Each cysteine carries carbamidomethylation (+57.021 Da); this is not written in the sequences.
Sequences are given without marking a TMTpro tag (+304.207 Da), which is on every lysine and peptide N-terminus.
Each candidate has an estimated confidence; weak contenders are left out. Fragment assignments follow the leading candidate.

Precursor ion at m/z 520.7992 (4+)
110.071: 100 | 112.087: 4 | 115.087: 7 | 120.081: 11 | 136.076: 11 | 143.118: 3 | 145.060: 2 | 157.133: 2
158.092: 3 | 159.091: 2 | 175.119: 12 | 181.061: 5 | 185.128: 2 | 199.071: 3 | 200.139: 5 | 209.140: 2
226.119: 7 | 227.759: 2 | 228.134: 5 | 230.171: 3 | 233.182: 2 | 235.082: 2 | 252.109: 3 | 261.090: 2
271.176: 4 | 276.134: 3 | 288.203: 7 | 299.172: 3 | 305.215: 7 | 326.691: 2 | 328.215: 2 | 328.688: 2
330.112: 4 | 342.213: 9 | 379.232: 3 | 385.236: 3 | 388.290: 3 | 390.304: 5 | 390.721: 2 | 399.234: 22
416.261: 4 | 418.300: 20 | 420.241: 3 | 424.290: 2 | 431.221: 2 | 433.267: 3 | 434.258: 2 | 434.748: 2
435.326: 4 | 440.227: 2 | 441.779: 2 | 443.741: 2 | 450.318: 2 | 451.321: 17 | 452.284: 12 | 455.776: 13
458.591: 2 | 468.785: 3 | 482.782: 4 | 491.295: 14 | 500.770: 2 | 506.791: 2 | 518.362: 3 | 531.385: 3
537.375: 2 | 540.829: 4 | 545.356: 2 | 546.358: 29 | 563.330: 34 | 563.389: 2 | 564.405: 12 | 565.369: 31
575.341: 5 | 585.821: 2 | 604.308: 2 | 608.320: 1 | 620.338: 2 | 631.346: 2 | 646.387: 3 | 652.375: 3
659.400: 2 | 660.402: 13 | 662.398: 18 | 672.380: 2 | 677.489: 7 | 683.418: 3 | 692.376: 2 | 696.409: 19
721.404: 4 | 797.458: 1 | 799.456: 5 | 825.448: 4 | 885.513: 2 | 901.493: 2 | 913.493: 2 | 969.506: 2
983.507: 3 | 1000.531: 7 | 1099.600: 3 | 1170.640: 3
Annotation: y1+ = 175.119, y2+ = 288.203, y3+ = 416.261, y4+ = 563.330, y5+ = 662.398, y6+ = 799.456, y7+ = 913.493, y8+ = 1000.531, y8++ = 500.770, y9+ = 1099.600, y10+ = 1170.640, y10++ = 585.821, b1+ = 418.300, b2+ = 546.358, b3+ = 683.418, b3++ = 342.213, b4+ = 797.458, b4++ = 399.234, b5++ = 455.776, b6++ = 491.295, b7++ = 540.829, y1-NH3+ = 158.092, y2-NH3+ = 271.176, y8-NH3+ = 983.507, b4-NH3++ = 390.721, b6-NH3++ = 482.782, b8-H2O++ = 575.341, a1+ = 390.304, a2+ = 518.362, LA-CO internal = 157.133, LA internal = 185.128, NL-CO internal = 200.139, NL internal = 228.134, HN internal = 252.109, FQ internal = 276.134, NLA internal = 299.172, imm H = 110.071, imm R-NH3 = 112.087, imm F = 120.081, tag ion = 305.215
Proposed peptide: LQHNLAVSNHVFQLR (prob. 0.99)
Modified residues: only the fixed ones | Chemical formula: C87[13C]7H151N27[15N]2O24 | Monoisotopic mass: 2079.1662 Da | Precursor mass error: +0.7 ppm | Intensity explained: 61% | Bond coverage: 14 of 14 | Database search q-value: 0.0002 | Protein match: Zinc finger MIZ domain-containing protein 2 (ZMIZ2, Q8NF64) | Protein's organism: Homo sapiens | Neutral mass: 2079.168 Da | Residues whose order the peaks leave open: none

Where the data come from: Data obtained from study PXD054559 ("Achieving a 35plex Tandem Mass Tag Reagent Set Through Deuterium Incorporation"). This one is from Homo sapiens. The protein sample was treated with trypsin for digestion. Fragmentation method: HCD.